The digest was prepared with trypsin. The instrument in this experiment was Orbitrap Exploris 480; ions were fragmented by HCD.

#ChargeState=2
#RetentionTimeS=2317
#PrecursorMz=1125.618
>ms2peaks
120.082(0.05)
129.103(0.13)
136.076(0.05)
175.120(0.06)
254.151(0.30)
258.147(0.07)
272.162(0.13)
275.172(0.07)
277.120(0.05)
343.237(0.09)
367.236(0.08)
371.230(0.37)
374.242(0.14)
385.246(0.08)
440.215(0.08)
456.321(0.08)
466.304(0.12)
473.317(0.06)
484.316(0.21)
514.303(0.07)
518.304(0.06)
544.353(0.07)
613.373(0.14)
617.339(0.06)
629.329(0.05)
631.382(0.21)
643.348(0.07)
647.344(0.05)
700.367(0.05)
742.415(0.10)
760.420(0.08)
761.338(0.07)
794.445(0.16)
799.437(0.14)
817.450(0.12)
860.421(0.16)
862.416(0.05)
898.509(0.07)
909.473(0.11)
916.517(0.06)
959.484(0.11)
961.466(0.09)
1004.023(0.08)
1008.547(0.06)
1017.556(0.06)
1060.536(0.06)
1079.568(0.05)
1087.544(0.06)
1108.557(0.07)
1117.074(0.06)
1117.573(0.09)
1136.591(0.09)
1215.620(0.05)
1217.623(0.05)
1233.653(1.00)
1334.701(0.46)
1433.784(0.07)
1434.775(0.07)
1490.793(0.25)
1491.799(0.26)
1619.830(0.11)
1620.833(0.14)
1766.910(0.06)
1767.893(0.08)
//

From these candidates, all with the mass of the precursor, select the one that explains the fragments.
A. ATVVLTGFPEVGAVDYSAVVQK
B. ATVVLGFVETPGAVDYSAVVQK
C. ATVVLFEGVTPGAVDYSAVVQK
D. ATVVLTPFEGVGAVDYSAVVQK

C fits best. b and y ions matched to peaks: 15 for A, 20 for B, 24 for C and 15 for D.

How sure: 99%
Assignments: y2 (275.172), y3 (374.242), y4 (473.317), y5 (544.353), y7 (794.445), y8 (909.473), y9 (1008.547), y10 (1079.568), y11 (1136.591), y12 (1233.653), y12++ (617.339), y13 (1334.701), y14 (1433.784), y15 (1490.793), y17 (1766.910), b3 (272.162), b4 (371.230), b5 (484.316), b6 (631.382), b7 (760.420), b8 (817.450), b9 (916.517), b10 (1017.556), b16 (1619.830), y1-H2O (129.103), y2-NH3 (258.147), y12-H2O (1215.620), b3-H2O (254.151), b5-H2O (466.304), b6-H2O (613.373), b7-H2O (742.415), b8-H2O (799.437), b9-H2O (898.509), a4 (343.237), a5 (456.321), internal FE (277.120), internal PGAVD (440.215), imm F (120.082), imm Y (136.076), y15 isotope (1491.799), b16 isotope (1620.833)